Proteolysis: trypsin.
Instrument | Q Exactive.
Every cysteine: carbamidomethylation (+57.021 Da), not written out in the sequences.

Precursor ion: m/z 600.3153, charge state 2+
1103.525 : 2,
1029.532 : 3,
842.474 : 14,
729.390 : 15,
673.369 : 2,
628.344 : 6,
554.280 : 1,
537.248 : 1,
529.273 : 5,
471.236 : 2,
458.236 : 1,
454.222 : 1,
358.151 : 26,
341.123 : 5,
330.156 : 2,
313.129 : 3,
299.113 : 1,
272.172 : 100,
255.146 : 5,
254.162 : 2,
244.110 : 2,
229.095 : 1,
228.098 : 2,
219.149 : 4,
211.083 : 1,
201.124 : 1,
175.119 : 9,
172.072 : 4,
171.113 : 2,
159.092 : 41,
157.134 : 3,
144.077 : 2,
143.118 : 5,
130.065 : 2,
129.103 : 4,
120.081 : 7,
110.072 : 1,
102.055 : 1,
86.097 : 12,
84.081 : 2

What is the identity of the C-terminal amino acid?
Arginine, i.e. R.

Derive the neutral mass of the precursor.
1198.616 Da, which is the difference m/z − 1.00728 multiplied by 2.

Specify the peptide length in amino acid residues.
11 residues in total.

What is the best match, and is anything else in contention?
NGWLTVAADPR
Match confidence: high

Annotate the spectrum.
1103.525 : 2 [unassigned],
1029.532 : 3 [unassigned],
842.474 : 14 [y8],
729.390 : 15 [y7],
673.369 : 2 [unassigned],
628.344 : 6 [y6],
554.280 : 1 [unassigned],
537.248 : 1 [unassigned],
529.273 : 5 [y5],
471.236 : 2 [b4],
458.236 : 1 [y4],
454.222 : 1 [unassigned],
358.151 : 26 [b3],
341.123 : 5 [b3-NH3],
330.156 : 2 [a3],
313.129 : 3 [unassigned],
299.113 : 1 [unassigned],
272.172 : 100 [y2],
255.146 : 5 [y2-NH3],
254.162 : 2 [y2-H2O],
244.110 : 2 [int(GW)],
229.095 : 1 [unassigned],
228.098 : 2 [unassigned],
219.149 : 4 [unassigned],
211.083 : 1 [unassigned],
201.124 : 1 [int(TV)],
175.119 : 9 [y1],
172.072 : 4 [b2],
171.113 : 2 [int(VA)],
159.092 : 41 [imm(W)],
157.134 : 3 [unassigned],
144.077 : 2 [a2],
143.118 : 5 [int(VA-CO)],
130.065 : 2 [unassigned],
129.103 : 4 [unassigned],
120.081 : 7 [unassigned],
110.072 : 1 [unassigned],
102.055 : 1 [unassigned],
86.097 : 12 [imm(L/I)],
84.081 : 2 [unassigned]

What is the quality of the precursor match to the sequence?
Calc. m/z 600.3120, error +5.5 ppm.

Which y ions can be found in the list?
y1, y2, y4, y5, y6, y7 and y8.

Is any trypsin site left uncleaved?
None were missed.